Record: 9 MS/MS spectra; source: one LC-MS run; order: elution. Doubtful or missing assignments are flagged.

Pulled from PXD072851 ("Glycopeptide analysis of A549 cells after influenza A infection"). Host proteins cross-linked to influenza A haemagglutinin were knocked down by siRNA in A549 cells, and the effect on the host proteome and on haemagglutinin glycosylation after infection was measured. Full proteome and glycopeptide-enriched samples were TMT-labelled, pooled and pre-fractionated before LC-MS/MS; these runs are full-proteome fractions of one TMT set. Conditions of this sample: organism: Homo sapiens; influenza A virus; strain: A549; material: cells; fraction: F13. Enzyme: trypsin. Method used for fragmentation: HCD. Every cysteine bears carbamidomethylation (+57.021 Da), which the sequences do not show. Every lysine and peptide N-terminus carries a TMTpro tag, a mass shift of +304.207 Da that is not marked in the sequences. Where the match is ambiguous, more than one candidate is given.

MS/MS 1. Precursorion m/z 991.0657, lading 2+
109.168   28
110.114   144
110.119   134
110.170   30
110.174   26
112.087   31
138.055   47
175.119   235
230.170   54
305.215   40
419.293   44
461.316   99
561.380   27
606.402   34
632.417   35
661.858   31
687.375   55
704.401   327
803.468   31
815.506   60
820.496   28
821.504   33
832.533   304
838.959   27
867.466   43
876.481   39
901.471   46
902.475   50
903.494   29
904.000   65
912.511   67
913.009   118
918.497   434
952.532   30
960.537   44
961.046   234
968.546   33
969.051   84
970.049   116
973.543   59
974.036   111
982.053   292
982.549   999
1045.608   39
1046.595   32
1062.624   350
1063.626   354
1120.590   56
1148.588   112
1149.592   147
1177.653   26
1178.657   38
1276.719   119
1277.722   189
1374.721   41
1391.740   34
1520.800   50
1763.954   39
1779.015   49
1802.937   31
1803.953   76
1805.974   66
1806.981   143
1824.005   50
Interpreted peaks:
prec-NH3²⁺ isotope 982.549
b5 918.497
y6 isotope 1063.626
y6 1062.624
b3 704.401
y4 832.533
prec-NH3²⁺ 982.053
y1 175.119
y8 isotope 1277.722
b7 isotope 1149.592
y8 1276.719
b7 1148.588
b1 461.316
y4-NH3 815.506
a7 1120.590
b3-NH3 687.375
b5-NH3 isotope 902.475
b5-NH3 901.471
y9-NH3 1374.721
whole tag 305.215
y7 isotope 1178.657
y9 1391.740
Imm-R-NH3 112.087
b4 803.468
a2 561.380
y7 1177.653
Match: RQDVDTEPQKR picked at isotope +1
How sure: 0.99
Lower-ranked matches: none in contention

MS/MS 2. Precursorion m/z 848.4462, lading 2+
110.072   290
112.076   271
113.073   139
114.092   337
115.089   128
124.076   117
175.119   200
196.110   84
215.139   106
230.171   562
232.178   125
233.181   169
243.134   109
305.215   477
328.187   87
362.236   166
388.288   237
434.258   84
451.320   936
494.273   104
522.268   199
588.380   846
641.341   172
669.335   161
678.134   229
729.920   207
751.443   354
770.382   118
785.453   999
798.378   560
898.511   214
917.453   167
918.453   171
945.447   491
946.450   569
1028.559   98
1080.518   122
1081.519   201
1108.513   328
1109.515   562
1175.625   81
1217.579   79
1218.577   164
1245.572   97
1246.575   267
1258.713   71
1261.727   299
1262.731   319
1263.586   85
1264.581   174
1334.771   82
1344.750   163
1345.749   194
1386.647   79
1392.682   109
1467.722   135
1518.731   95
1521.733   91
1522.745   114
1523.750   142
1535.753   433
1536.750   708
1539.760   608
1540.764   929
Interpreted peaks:
y1 451.320
y2 588.380
b5 isotope 946.450
b4 798.378
b5 945.447
whole tag 305.215
y3 751.443
b6 1108.513
Imm-H 110.072
y4 898.511
b2 522.268
a3 641.341
a5 isotope 918.453
a5 917.453
b1 362.236
b3 669.335
a6 1080.518
a4 770.382
a2 494.273
b7 1245.572
a7 1217.579
Match: GCFEFYHK
How sure: 0.99
Lower-ranked matches: none in contention

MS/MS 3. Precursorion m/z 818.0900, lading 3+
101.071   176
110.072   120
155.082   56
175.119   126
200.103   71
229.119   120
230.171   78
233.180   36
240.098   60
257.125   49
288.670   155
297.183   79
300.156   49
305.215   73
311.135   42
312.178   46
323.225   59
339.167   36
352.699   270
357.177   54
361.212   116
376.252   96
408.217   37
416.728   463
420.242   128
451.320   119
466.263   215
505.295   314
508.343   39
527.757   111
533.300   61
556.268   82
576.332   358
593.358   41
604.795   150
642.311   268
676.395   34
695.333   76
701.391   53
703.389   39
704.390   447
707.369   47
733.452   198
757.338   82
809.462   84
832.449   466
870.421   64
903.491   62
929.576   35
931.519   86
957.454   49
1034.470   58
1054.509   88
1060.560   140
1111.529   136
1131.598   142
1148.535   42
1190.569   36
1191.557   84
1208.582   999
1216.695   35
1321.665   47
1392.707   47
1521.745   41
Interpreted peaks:
y10 1208.582
b5 832.449
b4 704.390
b3 576.332
b2 505.295
y4 642.311
Imm-Q 101.071
y10²⁺ 604.795
b8 1131.598
b7 1060.560
y9 1111.529
y1 175.119
int. VE 229.119
Imm-H 110.072
y8²⁺ 527.757
b1 376.252
y8 1054.509
b6 931.519
y10-NH3 1191.557
y9²⁺ 556.268
y5 757.338
whole tag 305.215
int. AQ 200.103
y6 870.421
int. PG 155.082
int. QVE 357.177
y7 957.454
int. VEA 300.156
int. QQ 257.125
y11 1321.665
y12 1392.707
y2 312.178
y13 1521.745
y10-H2O 1190.569
int. PGPS 339.167
a4 676.395
Match: AEAQQVEALPGPSLDQW(+15.99)HR
How sure: 0.75
Lower-ranked matches: another sequence or form (0.25)

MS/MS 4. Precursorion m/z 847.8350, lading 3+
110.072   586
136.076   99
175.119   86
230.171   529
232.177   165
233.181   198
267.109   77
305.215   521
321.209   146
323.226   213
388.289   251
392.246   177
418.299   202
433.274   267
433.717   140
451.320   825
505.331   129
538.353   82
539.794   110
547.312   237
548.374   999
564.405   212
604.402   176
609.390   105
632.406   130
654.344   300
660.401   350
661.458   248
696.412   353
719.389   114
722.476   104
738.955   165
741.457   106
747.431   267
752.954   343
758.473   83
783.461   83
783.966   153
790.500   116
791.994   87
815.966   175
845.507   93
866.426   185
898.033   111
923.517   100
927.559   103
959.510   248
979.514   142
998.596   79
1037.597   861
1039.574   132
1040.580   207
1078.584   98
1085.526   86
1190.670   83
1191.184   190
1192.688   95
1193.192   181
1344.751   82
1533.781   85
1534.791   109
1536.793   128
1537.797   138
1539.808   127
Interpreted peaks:
y6 1037.597
y1 451.320
whole tag 305.215
b7²⁺ 696.412
b3 660.401
b8²⁺ 752.954
b1 433.274
b4 747.431
b6 959.510
b2 547.312
y2 564.405
a3 632.406
y10²⁺ 898.033
y4 722.476
y5-NH3 923.517
y8²⁺ 791.994
int. PDKI 758.473
Match: QNISPDKIPW(+31.99)SALK
How sure: 0.90
Lower-ranked matches: none in contention

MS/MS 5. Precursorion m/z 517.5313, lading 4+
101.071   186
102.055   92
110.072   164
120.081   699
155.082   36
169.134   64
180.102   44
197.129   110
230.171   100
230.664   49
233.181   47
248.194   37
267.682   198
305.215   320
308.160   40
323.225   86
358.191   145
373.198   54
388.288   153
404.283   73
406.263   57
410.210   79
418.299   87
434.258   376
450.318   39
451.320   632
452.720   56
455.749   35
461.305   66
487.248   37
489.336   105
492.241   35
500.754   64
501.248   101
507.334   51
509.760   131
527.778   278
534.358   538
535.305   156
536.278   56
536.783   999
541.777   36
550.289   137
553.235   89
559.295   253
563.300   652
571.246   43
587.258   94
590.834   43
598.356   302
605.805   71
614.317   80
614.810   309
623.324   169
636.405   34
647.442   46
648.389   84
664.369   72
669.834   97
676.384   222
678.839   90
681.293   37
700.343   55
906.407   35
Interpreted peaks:
Imm-F 120.081
y1 451.320
y2-CH4SO 534.358
b1 434.258
whole tag 305.215
y2 598.356
Imm-Q 101.071
b2 587.258
Imm-E 102.055
a1 406.263
b3 700.343
y3-CH4SO 647.442
Match: EEIFGPVQQIM(+15.99)K with an aluminium ion in place of three protons (+23.958 Da) (unlocalised)
How sure: 0.40
Lower-ranked matches: another sequence or form (0.60)

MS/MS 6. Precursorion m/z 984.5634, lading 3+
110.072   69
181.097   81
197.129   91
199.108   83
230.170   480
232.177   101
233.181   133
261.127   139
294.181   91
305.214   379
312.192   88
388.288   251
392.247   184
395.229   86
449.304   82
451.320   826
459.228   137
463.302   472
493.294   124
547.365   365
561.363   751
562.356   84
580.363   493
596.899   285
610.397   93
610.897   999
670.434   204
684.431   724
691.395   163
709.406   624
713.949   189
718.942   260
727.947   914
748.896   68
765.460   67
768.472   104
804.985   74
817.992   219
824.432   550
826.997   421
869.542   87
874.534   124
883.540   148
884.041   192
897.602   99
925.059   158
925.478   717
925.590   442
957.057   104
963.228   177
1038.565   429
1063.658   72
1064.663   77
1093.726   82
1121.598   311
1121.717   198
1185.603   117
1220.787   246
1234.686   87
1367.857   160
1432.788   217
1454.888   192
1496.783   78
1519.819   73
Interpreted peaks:
b6²⁺ 610.897
b8²⁺ 727.947
y1 451.320
b5²⁺ 561.363
b7²⁺ 684.431
y5 925.478
y3 709.406
y4 824.432
y2 580.363
b3²⁺ 463.302
b3 925.590
y6 1038.565
b10²⁺ 826.997
whole tag 305.214
y7-CH4SO 1121.598
b8-H2O²⁺ 718.942
b6 1220.787
b10-H2O²⁺ 817.992
y10-CH4SO 1432.788
b5 1121.717
b11²⁺ isotope 884.041
b8 1454.888
b1 392.247
y3-H2O 691.395
b7 1367.857
b11²⁺ 883.540
int. LM(+15.99) 261.127
int. PTLM(+15.99) 459.228
b2 493.294
b11-H2O²⁺ 874.534
y7 1185.603
b12²⁺ 957.057
a3 897.602
int. PV 197.129
int. PTL-H2O 294.181
int. PTL 312.192
y8-CH4SO 1234.686
y2-H2O 562.356
int. PT 199.108
a5 1093.726
int. PT-H2O 181.097
y10 1496.783
y11-CH4SO 1519.819
y10²⁺ 748.896
Match: STKPVVFSPTLM(+15.99)LTDEEK picked at isotope +1
How sure: 0.99
Lower-ranked matches: none in contention

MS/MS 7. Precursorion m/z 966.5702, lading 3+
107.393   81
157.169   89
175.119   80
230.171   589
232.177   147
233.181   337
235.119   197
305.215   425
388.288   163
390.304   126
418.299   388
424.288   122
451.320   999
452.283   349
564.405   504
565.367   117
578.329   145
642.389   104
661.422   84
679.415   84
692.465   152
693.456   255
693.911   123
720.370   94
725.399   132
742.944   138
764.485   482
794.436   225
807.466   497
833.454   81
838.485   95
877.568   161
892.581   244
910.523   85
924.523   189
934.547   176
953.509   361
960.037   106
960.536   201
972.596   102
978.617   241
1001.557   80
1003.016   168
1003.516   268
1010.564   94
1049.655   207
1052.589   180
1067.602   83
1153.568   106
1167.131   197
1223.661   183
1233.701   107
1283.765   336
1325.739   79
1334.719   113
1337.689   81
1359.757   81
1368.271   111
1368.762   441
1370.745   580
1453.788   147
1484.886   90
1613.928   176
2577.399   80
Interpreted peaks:
y1 451.320
y2 564.405
b8²⁺ 807.466
y4 764.485
whole tag 305.215
b1 418.299
b5 953.509
y9 1283.765
y6 978.617
y7 1049.655
b11²⁺ isotope 960.536
int. PH 235.119
b10²⁺ 924.523
b8 1613.928
y5 877.568
b2 578.329
b7²⁺ 742.944
b3 725.399
a1 390.304
b11²⁺ 960.037
y9²⁺ 642.389
y12²⁺ 972.596
b4 838.485
b12²⁺ 1010.564
b7 1484.886
int. LDK 661.422
b12-H2O²⁺ 1001.557
Match: LCFLDKVEPHATIAEIK picked at isotope +1
How sure: 0.99
Lower-ranked matches: none in contention

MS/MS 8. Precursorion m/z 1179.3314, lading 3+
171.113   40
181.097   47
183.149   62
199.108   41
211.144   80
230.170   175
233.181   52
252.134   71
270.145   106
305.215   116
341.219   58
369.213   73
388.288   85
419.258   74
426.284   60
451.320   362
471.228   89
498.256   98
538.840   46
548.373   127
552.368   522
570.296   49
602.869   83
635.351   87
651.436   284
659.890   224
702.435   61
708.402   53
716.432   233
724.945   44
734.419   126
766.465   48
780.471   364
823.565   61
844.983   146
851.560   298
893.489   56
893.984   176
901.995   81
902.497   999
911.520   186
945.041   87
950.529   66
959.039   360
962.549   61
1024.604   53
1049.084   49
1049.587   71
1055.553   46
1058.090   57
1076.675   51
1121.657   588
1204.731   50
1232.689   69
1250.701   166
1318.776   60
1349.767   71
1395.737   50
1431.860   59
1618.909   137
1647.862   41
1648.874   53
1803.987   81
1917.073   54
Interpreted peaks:
b10²⁺ 902.497
y7 1121.657
y2 552.368
y1 451.320
b11²⁺ 959.039
b2 851.560
y3 651.436
b7²⁺ 716.432
b6²⁺ 659.890
y5 911.520
b10-NH3²⁺ 893.984
y8 1250.701
b9²⁺ 844.983
y12 1618.909
whole tag 305.215
int. PTA 270.145
int. PTAVE 498.256
int. EPLM 471.228
b5²⁺ 602.869
b10 1803.987
int. LP 211.144
b1 419.258
int. PTAV 369.213
int. PTA-H2O 252.134
b13-H2O²⁺ isotope 1049.587
y9 1349.767
y8-H2O 1232.689
b11-NH3²⁺ 950.529
int. LP-CO 183.149
a2 823.565
b6 1318.776
b2²⁺ 426.284
b7 1431.860
b13²⁺ 1058.090
b10-H2O²⁺ 893.489
b11 1917.073
y6 1024.604
b4 1076.675
b5 1204.731
b13-H2O²⁺ 1049.084
int. PLMEV 570.296
int. PT-H2O 181.097
b4²⁺ 538.840
int. PT 199.108
int. AV 171.113
Match: NKPQQNLQEDLPTAVEPLMEVTK picked at isotope +1
How sure: 0.99
Lower-ranked matches: none in contention

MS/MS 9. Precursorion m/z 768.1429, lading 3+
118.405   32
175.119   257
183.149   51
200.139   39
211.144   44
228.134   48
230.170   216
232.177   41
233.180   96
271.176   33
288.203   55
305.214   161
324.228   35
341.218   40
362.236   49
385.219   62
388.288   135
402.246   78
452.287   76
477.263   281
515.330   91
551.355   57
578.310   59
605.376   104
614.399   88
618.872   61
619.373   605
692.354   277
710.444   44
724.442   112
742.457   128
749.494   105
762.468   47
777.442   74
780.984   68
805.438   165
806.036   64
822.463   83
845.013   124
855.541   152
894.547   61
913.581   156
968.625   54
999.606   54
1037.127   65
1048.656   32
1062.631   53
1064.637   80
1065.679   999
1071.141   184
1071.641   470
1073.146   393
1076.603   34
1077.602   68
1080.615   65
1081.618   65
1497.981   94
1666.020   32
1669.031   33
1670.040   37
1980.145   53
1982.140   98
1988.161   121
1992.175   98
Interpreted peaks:
y9 1065.679
b6²⁺ 619.373
b2 477.263
b4 692.354
y1 175.119
b5 805.438
whole tag 305.214
y13²⁺ 913.581
y7 855.541
y6 742.457
b10²⁺ 845.013
b8²⁺ 724.442
y10²⁺ 749.494
y10 1497.981
y4 515.330
y5 614.399
y3 402.246
int. PILQ 452.287
a5 777.442
b9²⁺ 780.984
y11²⁺ 806.036
y3-NH3 385.219
b11²⁺ 894.547
b3 578.310
int. PILQV 551.355
y2 288.203
y8 968.625
b13-NH3²⁺ 999.606
int. PI-CO 183.149
b1 362.236
int. NI 228.134
prec-NH3³⁺ 762.468
int. PI 211.144
int. LQV 341.218
int. NI-CO 200.139
int. PIL 324.228
y2-NH3 271.176
y9-NH3 1048.656
Match: GDTNIKPILQVINIR
How sure: 0.99
Lower-ranked matches: none in contention